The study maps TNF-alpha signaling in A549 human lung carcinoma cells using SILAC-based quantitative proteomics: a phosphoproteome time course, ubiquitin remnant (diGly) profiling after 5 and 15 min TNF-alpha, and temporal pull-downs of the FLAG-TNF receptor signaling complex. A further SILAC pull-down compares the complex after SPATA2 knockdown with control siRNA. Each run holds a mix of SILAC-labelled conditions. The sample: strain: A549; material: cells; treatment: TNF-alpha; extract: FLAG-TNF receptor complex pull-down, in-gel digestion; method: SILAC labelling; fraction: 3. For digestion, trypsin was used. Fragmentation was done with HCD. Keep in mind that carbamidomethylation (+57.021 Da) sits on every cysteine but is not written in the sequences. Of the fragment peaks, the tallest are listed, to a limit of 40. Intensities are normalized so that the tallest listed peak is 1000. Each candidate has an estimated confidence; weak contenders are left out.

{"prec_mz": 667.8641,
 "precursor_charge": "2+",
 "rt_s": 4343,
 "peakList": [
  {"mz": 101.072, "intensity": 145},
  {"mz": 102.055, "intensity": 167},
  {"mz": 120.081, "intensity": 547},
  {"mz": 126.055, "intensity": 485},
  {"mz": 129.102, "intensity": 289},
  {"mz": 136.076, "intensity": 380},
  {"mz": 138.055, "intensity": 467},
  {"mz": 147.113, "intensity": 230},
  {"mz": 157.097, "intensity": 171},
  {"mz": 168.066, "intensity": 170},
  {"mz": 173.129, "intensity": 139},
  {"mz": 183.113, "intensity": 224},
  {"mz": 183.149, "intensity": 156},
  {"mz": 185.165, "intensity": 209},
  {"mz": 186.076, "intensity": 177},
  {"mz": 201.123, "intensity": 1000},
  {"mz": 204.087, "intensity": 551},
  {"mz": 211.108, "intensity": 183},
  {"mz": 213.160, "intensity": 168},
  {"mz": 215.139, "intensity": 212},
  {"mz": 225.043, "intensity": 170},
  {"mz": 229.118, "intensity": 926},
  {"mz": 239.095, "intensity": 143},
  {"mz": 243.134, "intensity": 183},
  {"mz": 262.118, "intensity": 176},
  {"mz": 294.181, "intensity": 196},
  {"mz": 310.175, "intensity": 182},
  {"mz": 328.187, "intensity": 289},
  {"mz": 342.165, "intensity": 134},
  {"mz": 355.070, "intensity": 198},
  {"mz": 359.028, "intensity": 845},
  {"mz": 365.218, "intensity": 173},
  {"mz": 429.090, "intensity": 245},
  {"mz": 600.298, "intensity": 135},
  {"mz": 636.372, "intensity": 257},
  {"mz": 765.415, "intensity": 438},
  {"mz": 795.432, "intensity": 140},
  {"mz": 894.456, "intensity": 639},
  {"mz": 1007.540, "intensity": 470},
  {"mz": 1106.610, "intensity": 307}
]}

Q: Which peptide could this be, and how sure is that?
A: Q(deam)VVLEEGTIAFK
Confidence: confident, 99%
Could also be: nothing close

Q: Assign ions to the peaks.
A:
201.123	a_2
229.118	b_2
894.456	y_8
120.081	immonium F
1007.540	y_9
765.415	y_7
1106.610	y_10
328.187	b_3
129.102	y_1-H2O
636.372	y_6
147.113	y_1
215.139	internal TI
185.165	internal VL-CO
294.181	y_2
211.108	b_2-H2O
243.134	internal LE
310.175	b_3-H2O
365.218	y_3
213.160	internal VL
102.055	a_1

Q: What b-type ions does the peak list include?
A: b2 and b3.

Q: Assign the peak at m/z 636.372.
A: The peak at m/z 636.372 comes from y_6, that is, the last 6 residues (GTIAFK), charge 1+.

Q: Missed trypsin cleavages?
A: No.